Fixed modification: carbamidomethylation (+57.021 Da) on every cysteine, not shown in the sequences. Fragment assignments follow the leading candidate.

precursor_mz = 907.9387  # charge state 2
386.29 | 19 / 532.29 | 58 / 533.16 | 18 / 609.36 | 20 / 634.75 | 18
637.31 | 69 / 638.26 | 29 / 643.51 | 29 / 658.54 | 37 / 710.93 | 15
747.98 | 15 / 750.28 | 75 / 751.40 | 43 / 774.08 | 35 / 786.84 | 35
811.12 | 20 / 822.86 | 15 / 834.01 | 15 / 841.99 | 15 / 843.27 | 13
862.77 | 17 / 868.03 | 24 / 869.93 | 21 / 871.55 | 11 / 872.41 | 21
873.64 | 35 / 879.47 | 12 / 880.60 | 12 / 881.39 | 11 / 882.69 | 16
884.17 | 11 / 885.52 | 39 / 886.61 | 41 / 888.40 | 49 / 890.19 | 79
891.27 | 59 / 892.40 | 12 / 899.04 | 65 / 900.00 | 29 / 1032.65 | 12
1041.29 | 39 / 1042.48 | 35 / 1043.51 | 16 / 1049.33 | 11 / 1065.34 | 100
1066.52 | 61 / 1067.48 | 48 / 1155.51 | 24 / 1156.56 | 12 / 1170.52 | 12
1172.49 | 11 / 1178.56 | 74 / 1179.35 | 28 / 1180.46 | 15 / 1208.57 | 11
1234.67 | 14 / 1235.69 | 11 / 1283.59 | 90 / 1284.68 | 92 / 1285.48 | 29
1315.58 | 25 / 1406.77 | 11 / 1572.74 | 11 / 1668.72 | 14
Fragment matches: y4 = 532.29 | y6 = 774.08 | y8 = 1065.34 | y9 = 1178.56 | y10 = 1315.58 | y10++ = 658.54 | b5 = 637.31 | b6 = 750.28 | b8 = 1041.29 | b9 = 1155.51 | b10 = 1283.59 | b13 = 1668.72 | a5 = 609.36 | precursor-H2O++ = 899.04 | y4 iso1 = 533.16 | b5 iso1 = 638.26 | b6 iso1 = 751.40 | y8 iso1 = 1066.52 | b9 iso1 = 1156.56
Best match: (-17.03)-QQFLHIYQNQPCQK
Probability: 0.99
Lower-ranked matches: none found
Formula: C81H119N23O23S
Calculated mass: 1813.8570 Da
Precursor mass error: +3.2 ppm
Matched intensity: 45%
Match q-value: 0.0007
Order not shown by the fragments: Q1-L4, Y7-Q8, P11-Q13

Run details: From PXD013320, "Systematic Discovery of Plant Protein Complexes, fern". Derived from Ceratopteris richardii. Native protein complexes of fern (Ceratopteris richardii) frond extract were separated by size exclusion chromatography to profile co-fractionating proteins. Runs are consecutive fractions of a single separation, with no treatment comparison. Conditions of this sample: run type: fraction series; material: frond extract; extract: native extract, size exclusion chromatography. Digestion was done with trypsin. What were the spectra measured on? Orbitrap Fusion. Low-resolution MS/MS; allow 0.5 m/z on fragment masses.